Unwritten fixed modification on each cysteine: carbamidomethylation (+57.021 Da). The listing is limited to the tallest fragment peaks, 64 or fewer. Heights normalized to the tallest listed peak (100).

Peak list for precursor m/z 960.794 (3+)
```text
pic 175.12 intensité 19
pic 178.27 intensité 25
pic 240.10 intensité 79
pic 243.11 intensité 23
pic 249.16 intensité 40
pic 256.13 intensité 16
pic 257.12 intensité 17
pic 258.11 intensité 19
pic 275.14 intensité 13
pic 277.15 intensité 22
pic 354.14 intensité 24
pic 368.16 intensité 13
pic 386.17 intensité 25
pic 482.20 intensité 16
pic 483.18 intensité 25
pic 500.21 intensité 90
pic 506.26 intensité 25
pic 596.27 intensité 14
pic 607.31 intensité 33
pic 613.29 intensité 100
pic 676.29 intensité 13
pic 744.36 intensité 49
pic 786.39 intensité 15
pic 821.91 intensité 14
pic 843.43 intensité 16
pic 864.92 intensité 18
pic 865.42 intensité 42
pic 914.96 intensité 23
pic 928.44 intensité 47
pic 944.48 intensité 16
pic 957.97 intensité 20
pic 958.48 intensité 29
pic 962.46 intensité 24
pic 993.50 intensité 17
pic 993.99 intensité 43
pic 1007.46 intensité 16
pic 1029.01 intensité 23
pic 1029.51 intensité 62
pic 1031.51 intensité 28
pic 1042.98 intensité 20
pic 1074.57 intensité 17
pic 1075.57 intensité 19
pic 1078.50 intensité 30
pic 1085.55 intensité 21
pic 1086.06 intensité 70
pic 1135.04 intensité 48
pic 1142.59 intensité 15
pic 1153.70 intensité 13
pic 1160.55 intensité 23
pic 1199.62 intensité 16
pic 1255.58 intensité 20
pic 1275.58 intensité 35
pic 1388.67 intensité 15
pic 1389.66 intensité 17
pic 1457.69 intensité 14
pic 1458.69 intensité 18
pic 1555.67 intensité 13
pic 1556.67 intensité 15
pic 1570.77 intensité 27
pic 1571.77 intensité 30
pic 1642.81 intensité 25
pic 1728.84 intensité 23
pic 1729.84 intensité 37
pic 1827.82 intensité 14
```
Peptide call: (ac)-SQQNILAASVSALS(ph)LDESTVHTGGASSK
Chance of being right: 80%
Also possible: (ac)-SQQNILAASVS(ph)ALSLDESTVHTGGASSK (confidence 15%)
Neutral mass: 2879.360 Da
Ions assigned for the leading candidate: 613.29: b5, 500.21: b4, 240.10: b2-H2O, 744.36: y8, 1729.84: y18-H3PO4 isotope, 1275.58: y13, 607.31: y7, 1571.77: y16-H3PO4 isotope, 958.48: y20-H3PO4++ isotope, 1031.51: y11, 1570.77: y16-H3PO4, 483.18: b4-NH3, 386.17: b3, 506.26: y6, 1160.55: y12, 243.11: int QN, 1728.84: y18-H3PO4, 1029.01: y22-H3PO4++, 1085.55: y23-H3PO4++, 957.97: y20-H3PO4++, 258.11: b2, 1458.69: y15-H3PO4 isotope, 864.92: y18-H3PO4++, 1389.66: y14 isotope, 257.12: int QQ, 993.50: y21-H3PO4++, 482.20: b4-H2O, 843.43: y9, 944.48: y10, 1388.67: y14, 1556.67: y15 isotope, 596.27: b5-NH3, 1457.69: y15-H3PO4, 1555.67: y15, 368.16: b3-H2O

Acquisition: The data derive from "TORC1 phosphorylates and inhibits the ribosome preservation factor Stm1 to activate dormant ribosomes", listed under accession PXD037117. Species in the dataset: Saccharomyces cerevisiae and Homo sapiens. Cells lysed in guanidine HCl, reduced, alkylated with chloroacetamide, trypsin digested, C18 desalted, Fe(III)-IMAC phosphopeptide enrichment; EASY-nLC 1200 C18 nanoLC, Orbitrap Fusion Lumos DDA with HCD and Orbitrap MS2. The sample: extract: phosphopeptides (Fe(III)-IMAC enrichment). The experiment used Orbitrap Fusion Lumos as its mass spectrometer.